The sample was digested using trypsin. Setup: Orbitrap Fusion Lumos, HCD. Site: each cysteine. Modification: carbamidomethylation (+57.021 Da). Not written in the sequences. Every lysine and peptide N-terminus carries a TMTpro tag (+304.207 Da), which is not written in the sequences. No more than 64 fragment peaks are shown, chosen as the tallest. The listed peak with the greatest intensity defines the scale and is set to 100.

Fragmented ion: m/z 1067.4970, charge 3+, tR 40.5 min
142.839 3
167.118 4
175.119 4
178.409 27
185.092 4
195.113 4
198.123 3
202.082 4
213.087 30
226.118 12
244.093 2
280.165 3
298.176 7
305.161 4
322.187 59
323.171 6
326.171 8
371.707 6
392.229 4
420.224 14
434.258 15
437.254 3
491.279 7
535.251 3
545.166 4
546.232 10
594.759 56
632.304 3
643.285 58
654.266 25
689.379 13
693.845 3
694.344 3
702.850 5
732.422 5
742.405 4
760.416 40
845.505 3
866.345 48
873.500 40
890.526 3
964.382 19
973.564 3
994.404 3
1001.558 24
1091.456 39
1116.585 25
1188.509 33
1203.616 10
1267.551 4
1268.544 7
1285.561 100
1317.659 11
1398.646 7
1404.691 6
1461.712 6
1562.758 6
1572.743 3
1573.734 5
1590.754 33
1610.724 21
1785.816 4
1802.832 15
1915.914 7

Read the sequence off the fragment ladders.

Neutral precursor mass: 3199.469 Da, from m/z 1067.4970 at charge 3+.

y series, C-terminal residue first, counted from water plus a proton (19.018):
y1 175.119: +156.101 = R
y2 322.187: +147.068 = F
y(n) 654.266: +332.079 = an unassigned stretch
y(n) 866.345: +212.079 = possibly D + P (order not shown)
y(n) 994.404: +128.059 = Q
y(n) 1091.456: +97.052 = P
y(n) 1188.509: +97.053 = P
y(n) 1285.561: +97.052 = P
y(n) 1398.646: +113.085 = L/I
y(n) 1610.724: +212.078 = possibly D + P (order not shown)
From the last y ion to the intact peptide (MH+): 1589.75 = an unassigned stretch

b ions read from the N-terminal end; the starting point is a proton (1.007):
b1 434.258: +433.251 = E with the terminal +304.21
b2 491.279: +57.021 = G
b4 689.379: +198.100 = possibly P + T (order not shown)
b5 760.416: +71.037 = A
b6 873.500: +113.084 = L/I
b7 1001.558: +128.058 = Q
b8 1116.585: +115.027 = D
b9 1203.616: +87.031 = S
b10 1317.659: +114.043 = N
b11 1404.691: +87.032 = S
b12 1461.712: +57.021 = G
b13 1590.754: +129.042 = E
b15 1802.832: +212.078 = possibly D + P (order not shown)
b16 1915.914: +113.082 = L/I

Together the steps give EG<gap 198.100>ALQDSNSGE<gap 212.078>LPPPQ<gap 212.079><gap 332.079>FR, with each open stretch written as its mass. Mass does not tell L from I, so L stands for either.

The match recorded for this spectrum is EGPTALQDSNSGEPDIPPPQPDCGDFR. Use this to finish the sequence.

PT weighs 198.100, for the gap of 198.100.
PD weighs 212.080, for the gap of 212.078.
PD weighs 212.080, for the gap of 212.079.
C[Carbamidomethyl]GD weighs 332.079, for the gap of 332.079.
The peptide's calculated mass is 3199.469 Da.

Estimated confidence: 0.99
Fragment ions: int(PP-28) at 167.118 | y1 at 175.119 | int(PD-28) at 185.092 | int(PP) at 195.113 | int(PQ-28) at 198.123 | int(SN) at 202.082 | int(PD) at 213.087 | int(PQ) at 226.118 | int(QD) at 244.093 | y2-17 at 305.161 | y2 at 322.187 | int(PPQ) at 323.171 | int(PDI) at 326.171 | int(PPPQ) at 420.224 | b1 at 434.258 | b2 at 491.279 | int(PPQPD) at 535.251 | int(PDCGD) at 545.166 | y9^2 at 546.232 | y10^2 at 594.759 | int(PPPQPD) at 632.304 | y11^2 at 643.285 | y5 at 654.266 | b4 at 689.379 | a5 at 732.422 | b5-18 at 742.405 | b5 at 760.416 | a6 at 845.505 | y7 at 866.345 | b6 at 873.500 | a7 at 973.564 | y8 at 994.404 | b7 at 1001.558 | y9 at 1091.456 | b8 at 1116.585 | y10 at 1188.509 | b9 at 1203.616 | y11-18 at 1267.551 | y11-17 at 1268.544 | y11 at 1285.561 | b10 at 1317.659 | y12 at 1398.646 | b11 at 1404.691 | b12 at 1461.712 | a13 at 1562.758 | b13-18 at 1572.743 | b13-17 at 1573.734 | b13 at 1590.754 | y14 at 1610.724 | b15-17 at 1785.816 | b15 at 1802.832 | b16 at 1915.914